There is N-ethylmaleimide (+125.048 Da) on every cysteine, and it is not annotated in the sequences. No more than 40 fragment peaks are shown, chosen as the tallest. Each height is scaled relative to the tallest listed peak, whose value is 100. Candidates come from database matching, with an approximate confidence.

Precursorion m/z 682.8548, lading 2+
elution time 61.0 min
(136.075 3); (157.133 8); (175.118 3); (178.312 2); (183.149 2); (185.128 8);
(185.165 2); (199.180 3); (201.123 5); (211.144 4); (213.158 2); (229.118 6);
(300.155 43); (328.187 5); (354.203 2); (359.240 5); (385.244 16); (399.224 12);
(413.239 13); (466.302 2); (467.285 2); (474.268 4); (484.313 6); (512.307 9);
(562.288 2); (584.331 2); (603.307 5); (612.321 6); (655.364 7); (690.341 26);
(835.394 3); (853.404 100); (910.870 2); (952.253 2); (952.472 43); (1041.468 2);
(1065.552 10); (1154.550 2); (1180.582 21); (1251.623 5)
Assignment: LADLVYSEDALR
Confidence: high
PTMs: none | Elemental formula: C60H97N15O21 | Theoretical neutral mass: 1363.6983 Da | Error: -2.4 ppm | Explained intensity: 90% | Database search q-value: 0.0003 | Precursor neutral mass: 1363.695 Da | Stretches of unproven order: A10-L11
Assignments:
136.075,imm(Y)
157.133,a2
175.118,y1
185.128,b2
185.165,LV-CO internal
201.123,DL-CO internal
213.158,LV internal
229.118,DL internal
300.155,b3
328.187,DLV internal
359.240,y3
385.244,a4
399.224,ADLV internal
413.239,b4
474.268,y4
484.313,a5
512.307,b5
603.307,y5
690.341,y6
835.394,y7-H2O
853.404,y7
952.472,y8
1065.552,y9
1180.582,y10
1251.623,y11

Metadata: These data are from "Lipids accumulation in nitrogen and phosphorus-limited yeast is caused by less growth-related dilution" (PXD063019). Species listed for the study: Yarrowia lipolytica and Rhodotorula toruloides. Experimental condition: strain: IFO0880; material: cells; method: label-free data-dependent acquisition, Orbitrap Fusion Lumos. Digestion protease: trypsin. Fragmented using HCD.